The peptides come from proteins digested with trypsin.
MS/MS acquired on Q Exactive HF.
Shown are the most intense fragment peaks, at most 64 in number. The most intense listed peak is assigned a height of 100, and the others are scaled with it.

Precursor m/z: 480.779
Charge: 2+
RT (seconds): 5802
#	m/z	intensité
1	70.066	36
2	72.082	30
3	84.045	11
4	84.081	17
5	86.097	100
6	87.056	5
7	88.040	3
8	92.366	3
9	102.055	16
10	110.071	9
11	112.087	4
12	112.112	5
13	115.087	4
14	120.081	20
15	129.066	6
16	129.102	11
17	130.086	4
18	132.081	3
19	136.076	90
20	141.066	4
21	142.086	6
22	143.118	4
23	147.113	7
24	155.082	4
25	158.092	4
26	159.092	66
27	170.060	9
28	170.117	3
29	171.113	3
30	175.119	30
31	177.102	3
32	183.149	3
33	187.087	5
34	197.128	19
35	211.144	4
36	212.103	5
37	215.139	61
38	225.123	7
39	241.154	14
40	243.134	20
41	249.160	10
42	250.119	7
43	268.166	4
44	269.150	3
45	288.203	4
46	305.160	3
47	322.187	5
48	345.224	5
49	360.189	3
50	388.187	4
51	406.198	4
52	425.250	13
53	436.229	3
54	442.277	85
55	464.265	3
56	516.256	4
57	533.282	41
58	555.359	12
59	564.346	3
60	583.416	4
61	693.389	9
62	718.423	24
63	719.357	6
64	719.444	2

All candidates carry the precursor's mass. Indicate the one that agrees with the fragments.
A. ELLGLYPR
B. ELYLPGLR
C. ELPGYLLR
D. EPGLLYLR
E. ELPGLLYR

B; ELYLPGLR.

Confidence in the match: confident, 99%
Identified fragments: y1+ = 175.12 | y2+ = 288.20 | y3+ = 345.22 | y4+ = 442.28 | y5+ = 555.36 | y6+ = 718.42 | b2+ = 243.13 | b3+ = 406.20 | y1-NH3+ = 158.09 | y4-NH3+ = 425.25 | b2-H2O+ = 225.12 | b3-H2O+ = 388.19 | a1+ = 102.06 | a2+ = 215.14 | GL-CO internal = 143.12 | PG internal = 155.08 | GL internal = 171.11 | LP-CO internal = 183.15 | LP internal = 211.14 | LPG internal = 268.17 | P immonium = 70.07 | E-H2O immonium = 84.05 | L/I immonium = 86.10 | R-NH3 immonium = 112.09 | Y immonium = 136.08